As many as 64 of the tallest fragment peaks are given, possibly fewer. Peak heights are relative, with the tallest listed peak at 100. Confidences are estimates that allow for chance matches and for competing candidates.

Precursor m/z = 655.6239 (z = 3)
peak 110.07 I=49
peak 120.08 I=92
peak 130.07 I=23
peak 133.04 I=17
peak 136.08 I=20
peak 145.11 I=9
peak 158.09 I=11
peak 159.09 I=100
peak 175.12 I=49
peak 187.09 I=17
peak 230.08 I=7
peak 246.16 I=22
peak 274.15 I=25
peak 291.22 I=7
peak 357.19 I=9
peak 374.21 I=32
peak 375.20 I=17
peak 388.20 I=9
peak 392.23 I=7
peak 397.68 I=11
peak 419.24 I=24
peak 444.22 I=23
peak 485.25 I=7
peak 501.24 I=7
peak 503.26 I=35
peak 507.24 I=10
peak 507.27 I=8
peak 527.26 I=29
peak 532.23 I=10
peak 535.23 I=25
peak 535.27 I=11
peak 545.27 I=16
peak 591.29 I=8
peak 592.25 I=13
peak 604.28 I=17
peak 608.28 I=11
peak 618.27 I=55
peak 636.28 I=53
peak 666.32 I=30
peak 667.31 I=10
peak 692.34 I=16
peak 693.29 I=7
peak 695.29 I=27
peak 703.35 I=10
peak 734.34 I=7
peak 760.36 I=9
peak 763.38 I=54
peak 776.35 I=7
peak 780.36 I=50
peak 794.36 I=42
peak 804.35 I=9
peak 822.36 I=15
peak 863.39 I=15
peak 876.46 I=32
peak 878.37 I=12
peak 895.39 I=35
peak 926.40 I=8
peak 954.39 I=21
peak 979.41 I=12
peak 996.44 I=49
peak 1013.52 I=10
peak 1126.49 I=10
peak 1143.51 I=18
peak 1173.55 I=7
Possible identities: {"[iTRAQ4plex]-ETC[Carbamidomethyl]TWFTDNYEQAR": "99%"}
Chemical formula: C82[13C]3H121N22[15N]O29S
Matched intensity: 63%
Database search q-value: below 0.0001
Protein: GDP-L-fucose synthase (Gfus, P23591)
Protein's organism: Mus musculus
Order taken from the database: none
Peak identities:
peak 110.07 I=49 unassigned
peak 120.08 I=92 immonium F
peak 130.07 I=23 unassigned
peak 133.04 I=17 immonium C(cam)
peak 136.08 I=20 immonium Y
peak 145.11 I=9 cleaved tag
peak 158.09 I=11 y1-NH3
peak 159.09 I=100 immonium W
peak 175.12 I=49 y1
peak 187.09 I=17 unassigned
peak 230.08 I=7 int(DN)
peak 246.16 I=22 y2
peak 274.15 I=25 b1
peak 291.22 I=7 unassigned
peak 357.19 I=9 b2-H2O
peak 374.21 I=32 y3
peak 375.20 I=17 b2
peak 388.20 I=9 unassigned
peak 392.23 I=7 unassigned
peak 397.68 I=11 unassigned
peak 419.24 I=24 unassigned
peak 444.22 I=23 unassigned
peak 485.25 I=7 y4-H2O
peak 501.24 I=7 unassigned
peak 503.26 I=35 y4
peak 507.24 I=10 a3
peak 507.27 I=8 unassigned
peak 527.26 I=29 unassigned
peak 532.23 I=10 unassigned
peak 535.23 I=25 b3
peak 535.27 I=11 unassigned
peak 545.27 I=16 unassigned
peak 591.29 I=8 unassigned
peak 592.25 I=13 unassigned
peak 604.28 I=17 unassigned
peak 608.28 I=11 a4
peak 618.27 I=55 b4-H2O
peak 636.28 I=53 b4
peak 666.32 I=30 y5
peak 667.31 I=10 unassigned
peak 692.34 I=16 unassigned
peak 693.29 I=7 unassigned
peak 695.29 I=27 unassigned
peak 703.35 I=10 unassigned
peak 734.34 I=7 unassigned
peak 760.36 I=9 unassigned
peak 763.38 I=54 unassigned
peak 776.35 I=7 unassigned
peak 780.36 I=50 y6
peak 794.36 I=42 a5
peak 804.35 I=9 b5-H2O
peak 822.36 I=15 b5
peak 863.39 I=15 unassigned
peak 876.46 I=32 unassigned
peak 878.37 I=12 y7-NH3
peak 895.39 I=35 y7
peak 926.40 I=8 unassigned
peak 954.39 I=21 unassigned
peak 979.41 I=12 y8-NH3
peak 996.44 I=49 y8
peak 1013.52 I=10 unassigned
peak 1126.49 I=10 y9-NH3
peak 1143.51 I=18 y9
peak 1173.55 I=7 unassigned

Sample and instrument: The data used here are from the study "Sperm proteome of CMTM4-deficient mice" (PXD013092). Sampled organism(s): Mus musculus. The sample: material: sperm; itraq mix: Cmtm4 knockout and wild type. Digestion enzyme: trypsin. Acquisition was done on Q Exactive.